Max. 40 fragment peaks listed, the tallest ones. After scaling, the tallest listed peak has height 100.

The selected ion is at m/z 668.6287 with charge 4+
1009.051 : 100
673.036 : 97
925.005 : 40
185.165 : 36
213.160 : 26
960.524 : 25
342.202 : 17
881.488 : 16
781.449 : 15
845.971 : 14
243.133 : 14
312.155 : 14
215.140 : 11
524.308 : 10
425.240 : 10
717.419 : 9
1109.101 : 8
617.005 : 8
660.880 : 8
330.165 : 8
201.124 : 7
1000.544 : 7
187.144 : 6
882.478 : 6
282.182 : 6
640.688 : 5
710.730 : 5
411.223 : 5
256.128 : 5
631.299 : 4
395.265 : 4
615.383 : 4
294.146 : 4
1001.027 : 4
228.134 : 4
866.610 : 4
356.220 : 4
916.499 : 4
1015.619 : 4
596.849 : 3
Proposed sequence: VLELSIPASAEQIQHLAGAIAERVR
Confidence in the match: secure, 99%
Runners-up: none
PTMs: none; Monoisotopic mass: 2670.4817 Da; Error: +1.5 ppm; Intensity explained: 90%; Cleavages seen: 13 of 24; Residues the ladder does not order: V1-L2, H15-R25
Interpreted peaks:
185.165: a2
201.124: int LS
213.160: b2
215.140: int LE-28
243.133: int LE
256.128: int PAS
282.182: int IPA
312.155: int ELS-18
330.165: int ELS
342.202: b3
356.220: int LEL
524.308: b5-18
596.849: y11(2+)
617.005: y17(3+)
640.688: y18(3+)
660.880: y12(2+)
673.036: y19(3+)
710.730: y20(3+)
717.419: y13(2+)
781.449: y14(2+)
845.971: y15(2+)
881.488: y16(2+)
916.499: y17-17(2+)
925.005: y17(2+)
960.524: y18(2+)
1000.544: y19-17(2+)
1009.051: y19(2+)
1109.101: y21(2+)

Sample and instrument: Sampled organism(s): Homo sapiens. Sample conditions: material: lung tissue; clinical group: adjacent non-malignant lung tissue; method: nanoLC-MS/MS, Q Exactive Plus, data-dependent, label-free. Protease used: trypsin. Frag. method: HCD.